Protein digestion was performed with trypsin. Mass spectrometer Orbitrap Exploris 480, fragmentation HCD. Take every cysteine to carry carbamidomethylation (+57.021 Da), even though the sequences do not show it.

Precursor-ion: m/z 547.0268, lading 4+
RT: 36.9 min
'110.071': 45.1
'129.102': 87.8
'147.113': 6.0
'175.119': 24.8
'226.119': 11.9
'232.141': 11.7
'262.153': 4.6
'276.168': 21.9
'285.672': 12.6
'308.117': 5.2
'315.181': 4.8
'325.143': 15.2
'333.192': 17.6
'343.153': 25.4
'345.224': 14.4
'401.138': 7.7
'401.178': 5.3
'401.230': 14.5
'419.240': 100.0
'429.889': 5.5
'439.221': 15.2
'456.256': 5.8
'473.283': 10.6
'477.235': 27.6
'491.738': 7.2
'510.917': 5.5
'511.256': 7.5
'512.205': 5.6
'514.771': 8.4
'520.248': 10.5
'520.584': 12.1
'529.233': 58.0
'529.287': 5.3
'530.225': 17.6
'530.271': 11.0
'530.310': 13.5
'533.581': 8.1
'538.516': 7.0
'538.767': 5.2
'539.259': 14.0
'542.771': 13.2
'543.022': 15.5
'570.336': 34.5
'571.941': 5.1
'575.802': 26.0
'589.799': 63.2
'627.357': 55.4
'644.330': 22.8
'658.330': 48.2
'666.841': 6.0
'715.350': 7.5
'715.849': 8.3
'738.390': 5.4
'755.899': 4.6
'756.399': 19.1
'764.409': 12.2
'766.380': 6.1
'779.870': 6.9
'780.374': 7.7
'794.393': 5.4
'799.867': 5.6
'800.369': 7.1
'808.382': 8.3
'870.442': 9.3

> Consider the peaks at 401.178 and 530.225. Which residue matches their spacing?
They sit 129.047 apart, and that matches glutamate (E) (residue mass 129.043).

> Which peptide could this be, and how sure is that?
RDEEQPARPVHNEGPQIGR (0.99)

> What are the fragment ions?
110.071 immonium H, 175.119 y(1), 226.119 int QP, 232.141 y(2), 285.672 y(5)²⁺, 345.224 y(3), 401.178 b(3), 439.221 b(11)³⁺, 456.256 y(4)-NH3, 473.283 y(4), 477.235 b(12)³⁺, 491.738 b(8)²⁺, 512.205 b(4)-H2O, 520.248 b(13)³⁺, 520.584 b(13)³⁺ isotope, 530.225 b(4), 539.259 b(14)³⁺, 542.771 prec-NH3⁴⁺, 543.022 prec-NH3⁴⁺ isotope, 570.336 y(5), 589.799 b(10)²⁺, 627.357 y(6), 658.330 b(11)²⁺, 715.350 b(12)²⁺, 715.849 b(12)²⁺ isotope, 738.390 y(7)-H2O, 755.899 y(14)-NH3²⁺, 756.399 y(7), 764.409 y(14)²⁺, 779.870 b(13)²⁺, 780.374 b(13)²⁺ isotope, 799.867 b(14)-NH3²⁺, 800.369 b(14)-NH3²⁺ isotope, 808.382 b(14)²⁺, 870.442 y(8)